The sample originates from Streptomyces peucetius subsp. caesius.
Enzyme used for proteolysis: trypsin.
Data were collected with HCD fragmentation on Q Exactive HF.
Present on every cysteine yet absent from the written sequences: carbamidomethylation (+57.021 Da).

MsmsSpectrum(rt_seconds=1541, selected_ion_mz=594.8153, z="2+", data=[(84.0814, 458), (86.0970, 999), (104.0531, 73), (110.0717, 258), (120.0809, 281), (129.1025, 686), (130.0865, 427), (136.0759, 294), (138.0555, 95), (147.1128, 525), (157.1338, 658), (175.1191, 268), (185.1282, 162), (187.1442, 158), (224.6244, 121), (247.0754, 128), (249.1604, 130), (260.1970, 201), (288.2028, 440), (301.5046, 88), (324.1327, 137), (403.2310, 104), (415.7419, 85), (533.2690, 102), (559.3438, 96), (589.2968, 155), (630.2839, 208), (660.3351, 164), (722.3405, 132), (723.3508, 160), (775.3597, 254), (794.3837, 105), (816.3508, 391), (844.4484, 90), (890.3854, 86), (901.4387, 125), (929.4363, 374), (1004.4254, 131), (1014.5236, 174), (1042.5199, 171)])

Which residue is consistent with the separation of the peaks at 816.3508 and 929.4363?
Here the gap is 113.0855, a match for leucine or isoleucine (L/I) with its residue mass of 113.0841.

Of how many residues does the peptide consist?
11 residues in total.

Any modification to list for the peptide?
The answer is no.

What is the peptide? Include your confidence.
GVSDRDGELLK
Estimated confidence: 0.99

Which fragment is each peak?
imm K-17 (84.0814), imm L/I (86.0970), a2 (129.1025), y1-17 (130.0865), y1 (147.1128), y2 (260.1970), y7^2 (415.7419), y5 (559.3438), b6 (630.2839), b8 (816.3508), a9 (901.4387), b9 (929.4363), y9-18 (1014.5236), b10 (1042.5199)

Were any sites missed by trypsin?
1 left uncut: after R5.

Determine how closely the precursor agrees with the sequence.
Theory gives m/z 594.8146; the error is then +1.2 ppm.

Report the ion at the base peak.
m/z 86.0970 is imm L/I: the immonium ion of leucine or isoleucine.

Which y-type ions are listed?
y1, y2, y5 and y7.